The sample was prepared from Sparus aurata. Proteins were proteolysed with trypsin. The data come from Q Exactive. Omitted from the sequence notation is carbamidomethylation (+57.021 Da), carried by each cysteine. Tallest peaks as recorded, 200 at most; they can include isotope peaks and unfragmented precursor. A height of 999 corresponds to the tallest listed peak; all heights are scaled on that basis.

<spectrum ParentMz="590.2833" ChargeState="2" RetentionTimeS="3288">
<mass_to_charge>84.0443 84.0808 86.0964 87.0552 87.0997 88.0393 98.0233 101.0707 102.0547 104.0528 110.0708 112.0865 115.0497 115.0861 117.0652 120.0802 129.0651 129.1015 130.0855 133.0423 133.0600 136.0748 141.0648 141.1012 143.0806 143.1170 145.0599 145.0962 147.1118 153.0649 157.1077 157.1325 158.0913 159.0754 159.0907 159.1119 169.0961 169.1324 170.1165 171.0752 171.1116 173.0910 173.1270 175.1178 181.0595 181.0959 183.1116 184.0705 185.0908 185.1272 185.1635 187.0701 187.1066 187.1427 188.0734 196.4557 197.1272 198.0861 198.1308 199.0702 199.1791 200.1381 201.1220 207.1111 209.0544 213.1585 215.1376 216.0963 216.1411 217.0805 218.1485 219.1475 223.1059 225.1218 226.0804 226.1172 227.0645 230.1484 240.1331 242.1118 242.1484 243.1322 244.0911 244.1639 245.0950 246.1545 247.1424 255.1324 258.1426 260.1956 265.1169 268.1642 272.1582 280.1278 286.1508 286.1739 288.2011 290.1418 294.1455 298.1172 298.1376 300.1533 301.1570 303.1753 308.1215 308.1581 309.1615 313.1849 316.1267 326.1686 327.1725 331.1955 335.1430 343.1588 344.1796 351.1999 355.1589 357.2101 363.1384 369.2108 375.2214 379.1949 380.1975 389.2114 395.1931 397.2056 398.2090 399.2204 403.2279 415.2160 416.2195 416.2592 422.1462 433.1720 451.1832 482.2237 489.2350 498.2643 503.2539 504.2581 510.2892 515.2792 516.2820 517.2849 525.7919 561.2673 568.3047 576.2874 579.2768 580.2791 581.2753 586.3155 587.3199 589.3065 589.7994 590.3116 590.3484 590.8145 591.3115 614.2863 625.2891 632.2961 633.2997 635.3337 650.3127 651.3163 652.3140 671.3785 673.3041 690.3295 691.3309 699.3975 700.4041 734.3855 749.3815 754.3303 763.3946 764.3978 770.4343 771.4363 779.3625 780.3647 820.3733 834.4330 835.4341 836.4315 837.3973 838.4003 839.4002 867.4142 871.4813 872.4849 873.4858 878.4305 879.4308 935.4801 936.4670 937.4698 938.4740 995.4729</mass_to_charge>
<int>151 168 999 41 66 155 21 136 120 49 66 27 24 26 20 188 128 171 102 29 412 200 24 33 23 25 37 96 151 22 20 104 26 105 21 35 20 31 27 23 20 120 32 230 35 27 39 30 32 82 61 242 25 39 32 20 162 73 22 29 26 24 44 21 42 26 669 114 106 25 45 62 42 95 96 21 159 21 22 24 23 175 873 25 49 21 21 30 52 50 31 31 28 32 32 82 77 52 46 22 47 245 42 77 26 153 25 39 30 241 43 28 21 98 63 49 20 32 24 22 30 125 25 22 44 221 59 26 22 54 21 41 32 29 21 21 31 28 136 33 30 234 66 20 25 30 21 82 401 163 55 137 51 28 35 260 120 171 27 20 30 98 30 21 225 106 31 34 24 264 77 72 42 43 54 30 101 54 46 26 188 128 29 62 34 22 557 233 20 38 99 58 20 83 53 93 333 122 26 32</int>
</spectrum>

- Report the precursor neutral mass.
  Mass (neutral) 1178.552 Da, computed as (m/z − 1.00728) × 2.

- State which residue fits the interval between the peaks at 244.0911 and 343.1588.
  Measured gap 99.0677 versus residue mass 99.0684: a match to valine (V).

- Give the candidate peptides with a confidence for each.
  {"DQVFNCIQR": "99%"}

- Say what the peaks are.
  * 175.1178 = y1+
* 303.1753 = y2+
* 416.2592 = y3+
* 576.2874 = y4+
* 690.3295 = y5+
* 837.3973 = y6+
* 936.4670 = y7+
* 244.0911 = b2+
* 343.1588 = b3+
* 157.1077 = y1-H2O+
* 158.0913 = y1-NH3+
* 286.1508 = y2-NH3+
* 673.3041 = y5-NH3+
* 820.3733 = y6-NH3+
* 226.0804 = b2-H2O+
* 227.0645 = b2-NH3+
* 88.0393 = a1+
* 216.0963 = a2+
* 581.2753 = parent-H2O++
* 422.1462 = int(FNC)
* 84.0443 = Imm-Q-NH3
* 86.0964 = Imm-L/I
* 87.0552 = Imm-N
* 101.0707 = Imm-Q
* 112.0865 = Imm-R-NH3
* 120.0802 = Imm-F
* 133.0423 = Imm-C(cam)
* 87.0997 = Imm-L/I iso1
* 245.0950 = b2+ iso1
* 691.3309 = y5+ iso1
* 838.4003 = y6+ iso1
* 839.4002 = y6+ iso2
* 937.4698 = y7+ iso1
* 938.4740 = y7+ iso2
Further peaks fit a co-eluting peptide: EITALAPSTM[Oxidation]K, charge 2, m/z 589.31; its peaks: y1+ 147.1118, b2+ 243.1322, y2+ 294.1455, b3+ 344.1796, y3+ 395.1931, b4+ 415.2160, y4+ 482.2237, y5+ 579.2768, y6+ 650.3127, y7+ 763.3946, y8+ 834.4330, y9+ 935.4801